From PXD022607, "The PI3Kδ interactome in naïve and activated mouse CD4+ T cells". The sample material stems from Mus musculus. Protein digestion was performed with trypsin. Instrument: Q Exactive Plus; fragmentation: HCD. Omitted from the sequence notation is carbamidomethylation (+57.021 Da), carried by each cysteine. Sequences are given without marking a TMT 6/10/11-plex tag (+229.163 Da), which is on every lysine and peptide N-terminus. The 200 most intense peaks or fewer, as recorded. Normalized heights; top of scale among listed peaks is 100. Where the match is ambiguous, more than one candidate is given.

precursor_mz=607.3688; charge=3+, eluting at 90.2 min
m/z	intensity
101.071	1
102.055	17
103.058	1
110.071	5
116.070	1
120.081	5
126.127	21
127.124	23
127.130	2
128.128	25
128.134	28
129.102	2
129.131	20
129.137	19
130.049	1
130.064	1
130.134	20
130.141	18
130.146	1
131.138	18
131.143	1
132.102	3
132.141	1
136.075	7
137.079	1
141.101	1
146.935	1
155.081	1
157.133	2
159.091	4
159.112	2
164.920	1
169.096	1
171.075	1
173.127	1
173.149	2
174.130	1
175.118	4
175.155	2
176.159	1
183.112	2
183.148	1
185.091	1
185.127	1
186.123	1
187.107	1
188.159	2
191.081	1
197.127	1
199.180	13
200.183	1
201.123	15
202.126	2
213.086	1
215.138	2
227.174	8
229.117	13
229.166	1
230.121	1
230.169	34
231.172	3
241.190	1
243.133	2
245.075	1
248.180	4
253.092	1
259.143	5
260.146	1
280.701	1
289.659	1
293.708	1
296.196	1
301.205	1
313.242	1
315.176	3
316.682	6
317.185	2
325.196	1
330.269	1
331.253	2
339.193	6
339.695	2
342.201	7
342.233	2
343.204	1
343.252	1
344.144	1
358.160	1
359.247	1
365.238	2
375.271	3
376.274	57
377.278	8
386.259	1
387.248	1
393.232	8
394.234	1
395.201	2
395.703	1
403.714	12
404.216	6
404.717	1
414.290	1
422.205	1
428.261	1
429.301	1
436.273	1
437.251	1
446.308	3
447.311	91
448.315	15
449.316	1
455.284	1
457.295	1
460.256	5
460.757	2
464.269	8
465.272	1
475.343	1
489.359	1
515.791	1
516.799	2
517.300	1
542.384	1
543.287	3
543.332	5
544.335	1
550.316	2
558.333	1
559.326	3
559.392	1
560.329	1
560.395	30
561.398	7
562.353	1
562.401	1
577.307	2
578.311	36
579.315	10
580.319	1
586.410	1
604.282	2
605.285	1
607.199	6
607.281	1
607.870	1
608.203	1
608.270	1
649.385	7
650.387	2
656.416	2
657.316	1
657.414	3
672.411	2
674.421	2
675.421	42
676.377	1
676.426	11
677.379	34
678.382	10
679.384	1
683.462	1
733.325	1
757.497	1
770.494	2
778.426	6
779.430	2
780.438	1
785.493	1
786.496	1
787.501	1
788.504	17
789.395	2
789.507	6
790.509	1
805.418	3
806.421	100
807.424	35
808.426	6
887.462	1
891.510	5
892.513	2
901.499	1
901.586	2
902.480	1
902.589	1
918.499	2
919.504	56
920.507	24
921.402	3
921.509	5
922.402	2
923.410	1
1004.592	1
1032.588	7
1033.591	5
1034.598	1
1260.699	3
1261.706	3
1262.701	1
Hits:
  YANVELIIDIAK | 50%
  YANVELILDIAK | 50%
Observed mass: 1819.085 Da
Peak labels, assuming the first: 376.274 (y1+); 447.311 (y2+); 560.395 (y3+); 280.701 (y3++); 675.421 (y4+); 788.504 (y5+); 901.586 (y6+); 393.232 (b1+); 464.269 (b2+); 578.311 (b3+); 677.379 (b4+); 806.421 (b5+); 919.504 (b6+); 1032.588 (b7+); 1260.699 (b9+); 359.247 (y1-NH3+); 429.301 (y2-H2O+); 542.384 (y3-H2O+); 657.414 (y4-H2O+); 770.494 (y5-H2O+); 789.395 (b5-NH3+); 901.499 (b6-H2O+); 902.480 (b6-NH3+); 365.238 (a1+); 436.273 (a2+); 550.316 (a3+); 649.385 (a4+); 778.426 (a5+); 891.510 (a6+); 1004.592 (a7+); 157.133 (int. IA-CO); 185.127 (int. IA); 199.180 (int. LI-CO); 201.123 (int. VE-CO); 215.138 (int. EL-CO); 227.174 (int. LI); 229.117 (int. VE); 243.133 (int. EL); 342.201 (int. VEL); 455.284 (int. VELI); 102.055 (immonium E); 136.075 (immonium Y); 230.169 (cleaved tag); 126.127 (tag reporter); 127.124 (tag reporter); 127.130 (tag reporter); 128.128 (tag reporter); 128.134 (tag reporter); 129.131 (tag reporter); 129.137 (tag reporter); 130.134 (tag reporter); 130.141 (tag reporter); 130.146 (tag reporter); 131.138 (tag reporter); 131.143 (tag reporter); 103.058 (immonium E iso1); 132.141 (tag reporter iso1); 137.079 (immonium Y iso1); 200.183 (int. LI-CO iso1); 202.126 (int. VE-CO iso1); 230.121 (int. VE iso1); 231.172 (cleaved tag iso1); 343.204 (int. VEL iso1); 377.278 (y1+ iso1); 394.234 (b1+ iso1); 448.315 (y2+ iso1); 449.316 (y2+ iso2); 465.272 (b2+ iso1); 561.398 (y3+ iso1); 562.401 (y3+ iso2); 579.315 (b3+ iso1); 580.319 (b3+ iso2); 650.387 (a4+ iso1); 676.426 (y4+ iso1); 678.382 (b4+ iso1); 679.384 (b4+ iso2); 779.430 (a5+ iso1); 780.438 (a5+ iso2); 789.507 (y5+ iso1); 790.509 (y5+ iso2); 807.424 (b5+ iso1); 808.426 (b5+ iso2); 892.513 (a6+ iso1); 902.589 (y6+ iso1); 920.507 (b6+ iso1); 921.509 (b6+ iso2); 1033.591 (b7+ iso1); 1034.598 (b7+ iso2); 1261.706 (b9+ iso1); 1262.701 (b9+ iso2)